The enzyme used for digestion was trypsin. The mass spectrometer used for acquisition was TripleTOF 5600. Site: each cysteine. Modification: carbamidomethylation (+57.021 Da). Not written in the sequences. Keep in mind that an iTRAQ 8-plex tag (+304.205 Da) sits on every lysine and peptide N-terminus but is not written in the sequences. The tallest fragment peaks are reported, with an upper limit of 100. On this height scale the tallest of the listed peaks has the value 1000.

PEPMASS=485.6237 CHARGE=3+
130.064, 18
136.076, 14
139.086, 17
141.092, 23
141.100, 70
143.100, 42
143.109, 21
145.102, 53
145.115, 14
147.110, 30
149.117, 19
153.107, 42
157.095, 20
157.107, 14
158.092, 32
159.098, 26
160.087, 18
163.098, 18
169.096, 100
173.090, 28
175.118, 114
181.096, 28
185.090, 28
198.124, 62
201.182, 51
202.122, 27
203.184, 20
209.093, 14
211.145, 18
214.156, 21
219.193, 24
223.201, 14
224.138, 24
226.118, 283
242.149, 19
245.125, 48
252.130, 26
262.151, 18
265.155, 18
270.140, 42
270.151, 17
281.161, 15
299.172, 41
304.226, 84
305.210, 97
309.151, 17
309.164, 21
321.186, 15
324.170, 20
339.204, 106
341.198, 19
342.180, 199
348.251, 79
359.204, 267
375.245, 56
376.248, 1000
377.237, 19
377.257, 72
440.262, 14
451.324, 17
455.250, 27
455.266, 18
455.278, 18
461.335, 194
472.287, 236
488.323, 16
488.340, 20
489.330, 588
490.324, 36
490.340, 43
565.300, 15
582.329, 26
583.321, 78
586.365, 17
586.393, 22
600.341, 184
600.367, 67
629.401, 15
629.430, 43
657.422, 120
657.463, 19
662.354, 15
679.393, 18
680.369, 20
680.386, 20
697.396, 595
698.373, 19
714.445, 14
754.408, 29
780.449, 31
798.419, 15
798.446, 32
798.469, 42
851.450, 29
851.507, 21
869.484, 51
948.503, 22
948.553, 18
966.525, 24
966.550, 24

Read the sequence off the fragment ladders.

Given a precursor m/z of 485.6237 and a charge of 3+, the neutral mass equals 1453.849 Da.

y-ion ladder, read starting at the C-terminus, from H2O plus a proton (19.018):
y1 175.118: +156.100 = R
y2 262.151: +87.033 = S
y3 359.204: +97.053 = P
y4 472.287: +113.083 = L/I
y5 600.341: +128.054 = Q
y6 697.396: +97.055 = P
y7 798.446: +101.050 = T
y8 869.484: +71.038 = A
y9 966.525: +97.041 = P
Gap from the last y ion to MH+: 488.33 = a gap (could be A + L/I, after taking off the terminal +304.21, in either order)

The b series is read from the N-terminus and starts from a proton (1.007):
b1 376.248: +375.241 = A with the terminal +304.21
b2 489.330: +113.082 = L/I
b3 586.393: +97.063 = P
b4 657.422: +71.029 = A

The matched peptide is ALPATPQLPSR, calculated mass 1453.856 Da. The masses do not tell L from I, so that choice is not read from the ladders.

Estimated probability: 99%
Peaks accounted for:
175.118  y1
262.151  y2
359.204  y3
472.287  y4
600.341  y5
697.396  y6
798.446  y7
869.484  y8
966.525  y9
376.248  b1
489.330  b2
586.393  b3
657.422  b4
157.107  y1-H2O
158.092  y1-NH3
245.125  y2-NH3
341.198  y3-H2O
342.180  y3-NH3
455.266  y4-NH3
582.329  y5-H2O
583.321  y5-NH3
679.393  y6-H2O
680.369  y6-NH3
966.550  b7-NH3
348.251  a1
461.335  a2
629.430  a4
141.100  PA-CO internal
157.095  PS-CO internal
169.096  PA internal
173.090  AT internal
185.090  PS internal
198.124  PQ-CO internal
211.145  LP internal
214.156  QL-CO internal
226.118  PQ internal
242.149  QL internal
339.204  PQL internal
305.210  tag ion